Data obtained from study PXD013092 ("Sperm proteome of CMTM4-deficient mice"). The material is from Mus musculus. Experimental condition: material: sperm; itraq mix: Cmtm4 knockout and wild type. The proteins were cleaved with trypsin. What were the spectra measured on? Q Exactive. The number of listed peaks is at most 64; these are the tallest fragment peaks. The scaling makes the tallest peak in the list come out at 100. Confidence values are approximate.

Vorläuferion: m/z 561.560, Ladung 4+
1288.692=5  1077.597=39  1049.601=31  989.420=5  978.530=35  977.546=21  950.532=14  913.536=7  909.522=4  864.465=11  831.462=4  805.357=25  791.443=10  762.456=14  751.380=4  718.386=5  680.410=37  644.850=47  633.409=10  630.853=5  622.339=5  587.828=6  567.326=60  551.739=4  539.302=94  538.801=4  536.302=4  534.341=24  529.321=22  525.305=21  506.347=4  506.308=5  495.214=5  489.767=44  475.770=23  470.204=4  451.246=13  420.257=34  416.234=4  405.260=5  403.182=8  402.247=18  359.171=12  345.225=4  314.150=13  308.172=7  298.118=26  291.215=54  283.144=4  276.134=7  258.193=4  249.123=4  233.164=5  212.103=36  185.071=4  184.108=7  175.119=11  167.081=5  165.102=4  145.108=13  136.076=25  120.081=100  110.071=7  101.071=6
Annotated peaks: 291.215 is y1 +K[+144.1021] | 420.257 is y2 +E | 567.326 is y3 +F | 680.410 is y4 +L | 308.172 is b1 +[+144.1021]-Y | 831.462 is b7 | 416.234 is b7^2 | 978.530 is b8 +F | 489.767 is b8^2 | 1077.597 is b9 +V | 539.302 is b9^2 | 587.828 is b10^2 +P | 1288.692 is b11 +N | 644.850 is b11^2 | 718.386 is b12^2 +F | 402.247 is y2-18 | 791.443 is y5-17 | 950.532 is a8 | 1049.601 is a9 | 184.108 is internal-PN-28 | 212.103 is internal-PN | 276.134 is internal-FQ | 359.171 is internal-PNF | 101.071 is imm. Q | 120.081 is imm. F | 136.076 is imm. Y | 145.108 is tag ion
Peptide: [+144.1021]-YVRPGGGFVPNFQLFEK[+144.1021] (near certain, 99%)
PTMs: an iTRAQ 4-plex tag on the N-terminus and an iTRAQ 4-plex tag on K17
Molecular formula: C102[13C]6H159N25[15N]2O25
Calculated monoisotopic mass: 2242.2142 Da
Matched intensity: 68%
Bond coverage: 11 of 16
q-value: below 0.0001
Taxon: Mus musculus